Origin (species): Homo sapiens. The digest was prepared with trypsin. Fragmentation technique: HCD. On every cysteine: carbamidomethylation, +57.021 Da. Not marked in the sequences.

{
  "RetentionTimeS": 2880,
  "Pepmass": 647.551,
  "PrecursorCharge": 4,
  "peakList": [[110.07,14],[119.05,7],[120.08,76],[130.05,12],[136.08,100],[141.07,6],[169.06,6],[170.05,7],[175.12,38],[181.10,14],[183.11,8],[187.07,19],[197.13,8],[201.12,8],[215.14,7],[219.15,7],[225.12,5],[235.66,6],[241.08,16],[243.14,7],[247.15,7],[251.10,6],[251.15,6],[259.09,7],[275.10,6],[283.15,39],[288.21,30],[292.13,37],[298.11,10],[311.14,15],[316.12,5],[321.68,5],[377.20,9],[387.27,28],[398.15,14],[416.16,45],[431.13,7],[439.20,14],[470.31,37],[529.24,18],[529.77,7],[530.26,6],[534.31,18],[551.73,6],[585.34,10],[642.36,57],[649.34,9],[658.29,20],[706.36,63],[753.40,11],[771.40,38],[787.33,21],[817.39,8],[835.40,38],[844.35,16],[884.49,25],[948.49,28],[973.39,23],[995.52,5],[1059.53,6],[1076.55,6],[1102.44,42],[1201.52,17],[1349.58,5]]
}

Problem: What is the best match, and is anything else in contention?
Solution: DYHIEEGEEVFYQLEGDM[Oxidation]VLR
Confidence: 99%

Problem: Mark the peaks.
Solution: 110.07: imm H; 120.08: imm F; 136.08: imm Y; 169.06: internal EG-H2O; 175.12: y1+; 187.07: internal EG; 215.14: internal IE-CO; 219.15: internal VF-CO; 225.12: internal IE-H2O; 241.08: internal EE-H2O; 243.14: internal IE; 247.15: internal VF; 251.10: a2+; 251.15: internal HI; 259.09: internal EE; 283.15: internal FY-CO; 288.21: y2+; 292.13: internal YQ; 298.11: internal EEG-H2O; 311.14: internal FY; 316.12: internal EEG; 387.27: y3+; 398.15: b3-H2O+; 416.16: b3+; 439.20: internal FYQ; 470.31: y4-CH4SO+; 529.24: b4+; 529.77: y9-H2O++; 530.26: y9-NH3++; 534.31: y4+; 551.73: b9++; 585.34: y5-CH4SO+; 642.36: y6-CH4SO+; 649.34: y5+; 658.29: b5+; 706.36: y6+; 771.40: y7-CH4SO+; 787.33: b6+; 817.39: y7-H2O+; 835.40: y7+; 844.35: b7+; 884.49: y8-CH4SO+; 948.49: y8+; 973.39: b8+; 1059.53: y9-NH3+; 1076.55: y9+; 1102.44: b9+; 1201.52: b10+